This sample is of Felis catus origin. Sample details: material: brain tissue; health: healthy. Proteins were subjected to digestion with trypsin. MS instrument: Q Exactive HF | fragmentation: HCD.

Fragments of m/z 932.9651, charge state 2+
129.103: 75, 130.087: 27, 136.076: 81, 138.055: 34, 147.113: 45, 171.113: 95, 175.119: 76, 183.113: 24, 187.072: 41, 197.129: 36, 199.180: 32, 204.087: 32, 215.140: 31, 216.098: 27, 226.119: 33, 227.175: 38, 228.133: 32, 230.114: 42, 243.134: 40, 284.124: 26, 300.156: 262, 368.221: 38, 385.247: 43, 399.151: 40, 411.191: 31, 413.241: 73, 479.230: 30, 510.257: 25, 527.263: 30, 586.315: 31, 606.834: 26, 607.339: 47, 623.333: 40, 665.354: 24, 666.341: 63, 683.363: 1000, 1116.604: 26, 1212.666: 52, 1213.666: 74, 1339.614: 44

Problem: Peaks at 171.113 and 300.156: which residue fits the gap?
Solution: The separation is 129.043, consistent with glutamate (E) at residue mass 129.043.

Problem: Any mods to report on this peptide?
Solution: No, none.

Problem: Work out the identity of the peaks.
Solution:
y1 +R 175.12
y4 +PQW 586.32
y5 +P 683.36
y10 1339.61
b2 +LG 171.11
b3 +E 300.16
b4 +L 413.24
y5-NH3 666.34
a4 385.25
int(GE) 187.07
int(LL-CO) 199.18
int(EL-CO) 215.14
int(NT) 216.10
int(PQ) 226.12
int(LL) 227.18
int(LN) 228.13
int(EL) 243.13
immonium Y 136.08

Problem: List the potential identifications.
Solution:
- LGELLNTYYDPPQWR [very high, 99%]

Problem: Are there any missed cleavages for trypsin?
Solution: No, none.

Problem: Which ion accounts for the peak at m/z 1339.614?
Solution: Peak m/z 1339.614 -> y10: the last 10 residues (NTYYDPPQWR), charge 1+.